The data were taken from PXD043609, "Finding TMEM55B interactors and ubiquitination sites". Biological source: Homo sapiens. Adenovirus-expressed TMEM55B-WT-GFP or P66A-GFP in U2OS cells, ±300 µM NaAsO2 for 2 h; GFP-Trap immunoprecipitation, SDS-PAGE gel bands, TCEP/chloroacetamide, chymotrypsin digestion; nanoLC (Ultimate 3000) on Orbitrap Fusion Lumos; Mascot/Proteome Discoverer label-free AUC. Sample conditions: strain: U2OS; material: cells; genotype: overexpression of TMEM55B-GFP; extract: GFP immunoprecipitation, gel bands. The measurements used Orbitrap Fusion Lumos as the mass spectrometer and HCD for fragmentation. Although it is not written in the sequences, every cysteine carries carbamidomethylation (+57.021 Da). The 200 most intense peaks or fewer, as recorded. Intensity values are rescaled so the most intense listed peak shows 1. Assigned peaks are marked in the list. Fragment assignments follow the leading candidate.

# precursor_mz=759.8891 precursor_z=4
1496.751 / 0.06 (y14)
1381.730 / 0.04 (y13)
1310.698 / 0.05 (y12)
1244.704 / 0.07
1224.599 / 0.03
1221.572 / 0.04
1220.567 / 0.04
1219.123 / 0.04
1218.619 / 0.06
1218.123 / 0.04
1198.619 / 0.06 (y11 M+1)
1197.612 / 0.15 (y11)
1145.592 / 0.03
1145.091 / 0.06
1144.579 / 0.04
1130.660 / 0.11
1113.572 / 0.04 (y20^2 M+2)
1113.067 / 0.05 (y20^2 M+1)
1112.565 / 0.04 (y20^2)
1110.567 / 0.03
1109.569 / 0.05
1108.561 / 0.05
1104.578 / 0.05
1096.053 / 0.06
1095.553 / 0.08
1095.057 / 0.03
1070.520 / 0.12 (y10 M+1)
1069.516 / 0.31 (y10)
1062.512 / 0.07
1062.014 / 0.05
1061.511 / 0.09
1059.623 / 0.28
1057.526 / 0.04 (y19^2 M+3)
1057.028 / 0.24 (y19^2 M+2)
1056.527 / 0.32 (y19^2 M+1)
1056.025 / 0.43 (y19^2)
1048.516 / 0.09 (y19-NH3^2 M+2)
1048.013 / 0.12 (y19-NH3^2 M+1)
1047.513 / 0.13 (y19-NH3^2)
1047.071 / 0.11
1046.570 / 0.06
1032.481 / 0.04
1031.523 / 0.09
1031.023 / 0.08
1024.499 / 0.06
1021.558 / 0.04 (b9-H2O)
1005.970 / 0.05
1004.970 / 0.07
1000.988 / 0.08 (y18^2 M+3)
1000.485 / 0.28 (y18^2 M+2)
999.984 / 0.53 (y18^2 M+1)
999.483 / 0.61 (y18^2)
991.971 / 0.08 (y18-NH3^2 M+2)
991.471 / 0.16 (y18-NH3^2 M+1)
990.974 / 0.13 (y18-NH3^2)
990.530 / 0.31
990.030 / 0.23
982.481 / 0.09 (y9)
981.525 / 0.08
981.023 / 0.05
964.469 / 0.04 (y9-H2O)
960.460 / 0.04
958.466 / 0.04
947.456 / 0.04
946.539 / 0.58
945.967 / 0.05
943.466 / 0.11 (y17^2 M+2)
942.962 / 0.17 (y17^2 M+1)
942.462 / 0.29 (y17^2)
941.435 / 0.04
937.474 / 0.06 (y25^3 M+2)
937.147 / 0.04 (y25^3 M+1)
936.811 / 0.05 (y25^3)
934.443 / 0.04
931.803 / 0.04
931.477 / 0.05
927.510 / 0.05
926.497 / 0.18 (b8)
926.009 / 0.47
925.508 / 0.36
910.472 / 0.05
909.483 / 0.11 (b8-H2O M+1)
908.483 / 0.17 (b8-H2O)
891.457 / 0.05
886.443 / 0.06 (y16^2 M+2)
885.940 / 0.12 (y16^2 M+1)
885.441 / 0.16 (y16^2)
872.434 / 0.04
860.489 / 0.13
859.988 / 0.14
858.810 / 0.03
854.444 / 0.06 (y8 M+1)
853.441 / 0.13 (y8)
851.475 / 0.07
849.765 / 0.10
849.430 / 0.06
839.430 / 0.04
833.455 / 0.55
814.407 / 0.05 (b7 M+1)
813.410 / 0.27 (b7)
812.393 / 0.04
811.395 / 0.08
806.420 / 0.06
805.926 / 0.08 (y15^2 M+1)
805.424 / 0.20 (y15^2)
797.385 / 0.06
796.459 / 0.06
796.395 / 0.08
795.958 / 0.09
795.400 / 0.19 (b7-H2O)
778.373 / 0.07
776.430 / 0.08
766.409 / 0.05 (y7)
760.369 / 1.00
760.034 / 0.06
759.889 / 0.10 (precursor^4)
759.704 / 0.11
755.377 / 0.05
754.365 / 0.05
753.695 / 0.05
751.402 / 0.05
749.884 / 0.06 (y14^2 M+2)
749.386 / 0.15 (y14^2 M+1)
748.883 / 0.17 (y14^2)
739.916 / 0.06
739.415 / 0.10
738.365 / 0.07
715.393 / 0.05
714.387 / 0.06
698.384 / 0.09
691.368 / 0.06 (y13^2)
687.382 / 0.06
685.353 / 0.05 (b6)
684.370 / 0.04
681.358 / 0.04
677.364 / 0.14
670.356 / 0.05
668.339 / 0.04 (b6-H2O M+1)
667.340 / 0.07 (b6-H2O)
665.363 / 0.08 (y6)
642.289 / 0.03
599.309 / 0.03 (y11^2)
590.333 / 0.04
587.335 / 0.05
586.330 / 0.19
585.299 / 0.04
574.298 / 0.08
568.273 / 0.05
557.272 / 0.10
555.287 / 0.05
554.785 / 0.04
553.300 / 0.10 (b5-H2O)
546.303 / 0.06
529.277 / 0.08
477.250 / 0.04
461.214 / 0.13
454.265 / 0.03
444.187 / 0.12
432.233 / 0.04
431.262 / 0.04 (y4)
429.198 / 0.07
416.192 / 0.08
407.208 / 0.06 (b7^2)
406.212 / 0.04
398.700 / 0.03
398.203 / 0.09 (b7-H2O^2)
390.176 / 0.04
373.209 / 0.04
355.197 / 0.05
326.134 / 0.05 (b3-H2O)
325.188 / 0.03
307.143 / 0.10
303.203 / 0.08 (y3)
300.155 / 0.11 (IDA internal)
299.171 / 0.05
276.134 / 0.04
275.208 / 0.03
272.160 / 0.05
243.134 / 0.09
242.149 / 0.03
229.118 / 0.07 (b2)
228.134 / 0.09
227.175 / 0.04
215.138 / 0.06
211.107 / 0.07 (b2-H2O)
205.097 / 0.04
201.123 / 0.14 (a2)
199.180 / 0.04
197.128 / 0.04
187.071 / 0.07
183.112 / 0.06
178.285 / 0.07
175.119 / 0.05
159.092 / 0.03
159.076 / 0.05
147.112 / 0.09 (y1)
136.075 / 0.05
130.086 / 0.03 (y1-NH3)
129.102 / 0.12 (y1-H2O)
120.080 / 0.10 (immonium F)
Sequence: EVDKVNQIINNCIDALKSESTSFQGVK - 99%
Chemical formula: C129H214N36O46S | Precursor mass error: +1.3 ppm | Protein's organism: Homo sapiens | Neutral mass: 3035.527 Da | Order taken from the database: E1-V2, D3-N6, S22-F23, G25-V26